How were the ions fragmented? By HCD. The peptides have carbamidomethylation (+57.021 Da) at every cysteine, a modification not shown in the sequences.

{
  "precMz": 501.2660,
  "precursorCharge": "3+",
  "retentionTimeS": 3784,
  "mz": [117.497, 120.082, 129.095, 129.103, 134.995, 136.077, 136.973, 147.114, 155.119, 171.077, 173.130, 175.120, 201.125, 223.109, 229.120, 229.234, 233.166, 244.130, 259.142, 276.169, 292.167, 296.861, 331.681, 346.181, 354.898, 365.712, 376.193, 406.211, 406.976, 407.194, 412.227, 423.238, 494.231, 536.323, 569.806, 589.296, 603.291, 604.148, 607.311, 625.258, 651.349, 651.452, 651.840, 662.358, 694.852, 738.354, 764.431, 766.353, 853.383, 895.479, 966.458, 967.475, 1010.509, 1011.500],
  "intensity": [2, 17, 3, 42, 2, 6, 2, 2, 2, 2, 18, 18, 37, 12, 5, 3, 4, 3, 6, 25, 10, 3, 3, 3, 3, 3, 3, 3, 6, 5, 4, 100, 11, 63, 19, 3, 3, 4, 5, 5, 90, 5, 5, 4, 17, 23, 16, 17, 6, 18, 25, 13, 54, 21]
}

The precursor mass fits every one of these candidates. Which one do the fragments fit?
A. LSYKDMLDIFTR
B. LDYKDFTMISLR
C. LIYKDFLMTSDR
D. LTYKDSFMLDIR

A
The b and y ions that match come to 14 for A, 3 for B, 2 for C and 2 for D.

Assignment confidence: confident, 99%
Fragment ions: 175.120 [y_1], 276.169 [y_2], 423.238 [y_3], 536.323 [y_4], 651.349 [y_5], 764.431 [y_6], 895.479 [y_7], 1010.509 [y_8], 569.806 [y_9^2], 694.852 [y_11^2], 201.125 [b_2], 607.311 [b_5], 738.354 [b_6], 966.458 [b_8], 259.142 [y_2-NH3], 406.211 [y_3-NH3], 346.181 [b_3-H2O], 589.296 [b_5-H2O], 173.130 [a_2], 229.120 [internal-LD], 244.130 [internal-KD], 292.167 [internal-YK], 407.194 [internal-YKD], 494.231 [internal-SYKD], 120.082 [Imm-F], 136.077 [Imm-Y]